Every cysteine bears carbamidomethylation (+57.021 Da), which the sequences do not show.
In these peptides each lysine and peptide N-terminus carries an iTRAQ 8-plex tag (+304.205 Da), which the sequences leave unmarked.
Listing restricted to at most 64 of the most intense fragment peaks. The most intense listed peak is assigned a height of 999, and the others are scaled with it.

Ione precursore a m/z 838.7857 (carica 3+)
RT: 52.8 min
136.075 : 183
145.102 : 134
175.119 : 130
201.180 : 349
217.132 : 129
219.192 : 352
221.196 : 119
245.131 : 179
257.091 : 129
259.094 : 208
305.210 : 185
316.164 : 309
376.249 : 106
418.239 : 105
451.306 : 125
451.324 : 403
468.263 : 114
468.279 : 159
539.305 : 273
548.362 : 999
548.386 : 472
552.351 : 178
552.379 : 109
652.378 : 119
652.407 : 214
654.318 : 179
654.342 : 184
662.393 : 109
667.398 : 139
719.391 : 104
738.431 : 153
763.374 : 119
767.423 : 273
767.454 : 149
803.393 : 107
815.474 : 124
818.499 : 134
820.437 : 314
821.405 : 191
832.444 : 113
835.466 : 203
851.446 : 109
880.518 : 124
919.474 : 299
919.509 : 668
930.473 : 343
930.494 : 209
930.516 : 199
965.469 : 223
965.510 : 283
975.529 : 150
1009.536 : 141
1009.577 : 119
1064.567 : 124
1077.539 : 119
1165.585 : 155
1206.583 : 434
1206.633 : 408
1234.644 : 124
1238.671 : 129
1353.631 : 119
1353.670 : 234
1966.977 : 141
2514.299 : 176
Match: YAIYDFEFLTEGNVPK (99%)
Elemental formula: C105[13C]14H176N24[15N]2O33
Monoisotopic mass: 2513.3304 Da
Mass error: +2.0 ppm
Bonds covered: 11 of 15
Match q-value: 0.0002
Neutral mass: 2513.335 Da
Interpreted peaks: 136.075 immonium Y, 451.324 y1, 468.279 b1, 539.305 b2, 548.362 y2, 652.407 b3, 719.391 y10^2+, 815.474 b4, 818.499 y5, 930.494 b5, 930.516 y6-NH3, 1077.539 b6, 1206.583 b7, 1353.670 b8, 1966.977 b14

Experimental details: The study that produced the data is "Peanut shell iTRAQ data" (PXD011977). This one is from Arachis hypogaea. The enzyme used for digestion was trypsin. Acquisition was done on TripleTOF 5600.